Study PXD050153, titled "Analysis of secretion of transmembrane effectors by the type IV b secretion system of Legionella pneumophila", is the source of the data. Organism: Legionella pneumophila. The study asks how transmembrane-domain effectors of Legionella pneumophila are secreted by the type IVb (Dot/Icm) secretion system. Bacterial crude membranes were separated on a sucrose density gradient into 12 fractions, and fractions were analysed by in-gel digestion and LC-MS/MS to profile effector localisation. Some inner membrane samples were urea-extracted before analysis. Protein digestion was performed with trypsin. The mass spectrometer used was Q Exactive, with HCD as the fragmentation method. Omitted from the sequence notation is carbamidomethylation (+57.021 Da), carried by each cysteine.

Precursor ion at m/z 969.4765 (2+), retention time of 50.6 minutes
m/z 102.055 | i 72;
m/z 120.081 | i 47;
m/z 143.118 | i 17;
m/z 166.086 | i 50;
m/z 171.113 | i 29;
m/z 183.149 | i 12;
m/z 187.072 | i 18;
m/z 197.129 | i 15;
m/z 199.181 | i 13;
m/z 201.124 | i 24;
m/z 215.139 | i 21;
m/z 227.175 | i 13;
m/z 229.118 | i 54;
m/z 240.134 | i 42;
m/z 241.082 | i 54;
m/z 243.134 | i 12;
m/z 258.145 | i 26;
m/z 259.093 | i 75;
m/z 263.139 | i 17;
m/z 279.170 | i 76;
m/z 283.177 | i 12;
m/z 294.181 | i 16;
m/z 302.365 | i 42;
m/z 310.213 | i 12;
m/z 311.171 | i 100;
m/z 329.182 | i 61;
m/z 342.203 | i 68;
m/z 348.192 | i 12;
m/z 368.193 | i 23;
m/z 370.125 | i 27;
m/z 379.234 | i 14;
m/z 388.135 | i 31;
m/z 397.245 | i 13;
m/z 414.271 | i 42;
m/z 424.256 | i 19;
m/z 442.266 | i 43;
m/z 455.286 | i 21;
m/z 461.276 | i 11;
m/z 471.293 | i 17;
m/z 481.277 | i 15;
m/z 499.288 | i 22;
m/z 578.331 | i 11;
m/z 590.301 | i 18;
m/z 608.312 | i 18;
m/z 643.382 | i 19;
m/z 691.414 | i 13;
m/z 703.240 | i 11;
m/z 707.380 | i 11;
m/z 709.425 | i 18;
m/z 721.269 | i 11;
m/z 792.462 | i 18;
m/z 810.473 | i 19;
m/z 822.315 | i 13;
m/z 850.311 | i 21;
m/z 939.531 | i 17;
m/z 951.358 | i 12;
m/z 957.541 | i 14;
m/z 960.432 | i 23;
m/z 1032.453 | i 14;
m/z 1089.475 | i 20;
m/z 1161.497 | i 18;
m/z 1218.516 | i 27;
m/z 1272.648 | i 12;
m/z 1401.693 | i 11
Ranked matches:
1. DILILDQSSSFFDYFK (prob. 0.90)
Monoisotopic mass: 1936.9458 Da
Intensity explained: 14%
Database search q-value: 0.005
Protein: Protein HflC (hflC, A0A2S6FBK2)
Residues: 278-293
Organism: Legionella pneumophila
Neutral mass: 1936.938 Da
Order taken from the database: D1-I2, L5-Y14, F15-K16
Labelled peaks: 120.081 F immonium, 201.124 a2, 229.118 b2, 294.181 y2, 342.203 b3, 455.286 b4